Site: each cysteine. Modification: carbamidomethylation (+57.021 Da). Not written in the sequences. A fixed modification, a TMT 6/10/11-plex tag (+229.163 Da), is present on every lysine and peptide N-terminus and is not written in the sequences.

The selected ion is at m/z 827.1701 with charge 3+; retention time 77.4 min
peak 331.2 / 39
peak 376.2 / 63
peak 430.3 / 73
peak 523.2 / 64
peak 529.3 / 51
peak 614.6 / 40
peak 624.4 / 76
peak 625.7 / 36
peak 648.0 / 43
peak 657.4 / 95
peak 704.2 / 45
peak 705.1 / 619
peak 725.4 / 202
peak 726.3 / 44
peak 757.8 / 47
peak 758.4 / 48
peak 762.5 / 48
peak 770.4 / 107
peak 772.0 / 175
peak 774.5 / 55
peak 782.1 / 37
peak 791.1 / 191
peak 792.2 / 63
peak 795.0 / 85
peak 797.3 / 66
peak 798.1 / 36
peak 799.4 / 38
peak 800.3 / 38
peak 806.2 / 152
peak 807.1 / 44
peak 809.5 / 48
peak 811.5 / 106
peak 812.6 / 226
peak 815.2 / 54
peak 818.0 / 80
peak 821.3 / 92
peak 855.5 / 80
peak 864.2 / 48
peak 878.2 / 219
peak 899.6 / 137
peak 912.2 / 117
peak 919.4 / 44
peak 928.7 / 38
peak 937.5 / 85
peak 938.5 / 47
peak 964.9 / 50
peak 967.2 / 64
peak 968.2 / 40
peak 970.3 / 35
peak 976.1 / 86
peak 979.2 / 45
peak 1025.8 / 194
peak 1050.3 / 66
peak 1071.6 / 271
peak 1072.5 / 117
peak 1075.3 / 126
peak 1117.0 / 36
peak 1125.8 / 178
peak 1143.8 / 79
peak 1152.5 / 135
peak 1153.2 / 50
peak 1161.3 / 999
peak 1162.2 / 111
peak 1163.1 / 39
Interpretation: TVVQLEGDNKLVTTFK
Certainty: firm, 99%
Mods: only the fixed ones; Chemical formula: C104[13C]12H194N23[15N]3O32; Precursor error: +8.8 ppm; Intensity explained: 49%; Bonds covered: 13 of 15; Precursor neutral mass: 2478.488 Da; Residues whose order the peaks leave open: N9-K10, L11-V12
Labelled peaks: y1 = 376.2, y3 = 624.4, y4 = 725.4, y6 = 937.5, y8++ = 705.1, y9++ = 762.5, y10++ = 791.1, y11++ = 855.5, y12++ = 912.2, y13++ = 976.1, y14++ = 1025.8, y15++ = 1075.3, b1 = 331.2, b2 = 430.3, b3 = 529.3, b4 = 657.4, b5 = 770.4, b6 = 899.6, b8 = 1071.6, b10++ = 772.0, b12++ = 878.2, b14++ = 979.2, parent-H2O+++ = 821.3, y4 iso1 = 726.3, b8 iso1 = 1072.5

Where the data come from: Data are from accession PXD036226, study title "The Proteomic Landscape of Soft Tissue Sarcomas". The sample comes from Homo sapiens. The protease used was trypsin. The mass spectrometer used was Orbitrap Fusion Lumos, with CID as the fragmentation method. Fragment m/z values are accurate only to about 0.5.